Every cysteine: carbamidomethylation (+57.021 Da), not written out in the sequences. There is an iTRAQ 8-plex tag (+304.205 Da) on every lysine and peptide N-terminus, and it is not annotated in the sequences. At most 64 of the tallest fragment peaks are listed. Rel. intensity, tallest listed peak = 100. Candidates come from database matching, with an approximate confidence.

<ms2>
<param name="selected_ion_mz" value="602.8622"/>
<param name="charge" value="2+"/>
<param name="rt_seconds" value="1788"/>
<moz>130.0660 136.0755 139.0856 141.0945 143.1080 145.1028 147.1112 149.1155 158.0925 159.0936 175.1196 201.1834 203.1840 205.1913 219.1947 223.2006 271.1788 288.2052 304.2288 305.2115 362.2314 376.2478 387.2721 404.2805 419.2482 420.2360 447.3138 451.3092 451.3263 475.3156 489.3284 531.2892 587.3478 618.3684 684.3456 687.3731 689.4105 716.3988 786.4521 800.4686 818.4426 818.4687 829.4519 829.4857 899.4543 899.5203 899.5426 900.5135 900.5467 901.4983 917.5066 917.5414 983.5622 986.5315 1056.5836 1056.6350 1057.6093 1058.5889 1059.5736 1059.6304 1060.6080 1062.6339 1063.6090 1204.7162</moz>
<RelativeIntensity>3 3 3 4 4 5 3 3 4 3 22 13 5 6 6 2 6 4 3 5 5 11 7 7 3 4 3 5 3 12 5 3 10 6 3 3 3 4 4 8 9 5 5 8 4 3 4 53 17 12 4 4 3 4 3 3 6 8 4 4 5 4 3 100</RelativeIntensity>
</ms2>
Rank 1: ALEAEVLR, almost certain, 99%
PTMs: only the fixed ones
Formula: C46[13C]7H93N14[15N]O16
Calculated monoisotopic mass: 1203.7130 Da
Precursor error: -2.6 ppm
From protein: Myosin heavy chain 14 (MYH14, A0ABI8A7B1)
Protein positions: 1652-1659
Species: Felis catus
Residues the ladder does not order: none
Peak identities: p 1204.7162, y1 175.1196, b1 376.2478, y5 587.3478, y7 829.4857, y3 387.2721, y2-17 271.1788, b3 618.3684, whole tag 305.2115, b5 818.4687, b2 489.3284, y1-17 158.0925, y6 716.3988, y2 288.2052, b6 917.5414, b4 689.4105, b6-18 899.5203

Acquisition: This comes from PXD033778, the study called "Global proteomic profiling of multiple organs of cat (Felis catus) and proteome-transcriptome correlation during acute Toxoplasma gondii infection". The analysed material came from Felis catus. Digestion protease: trypsin. Which instrument? TripleTOF 5600.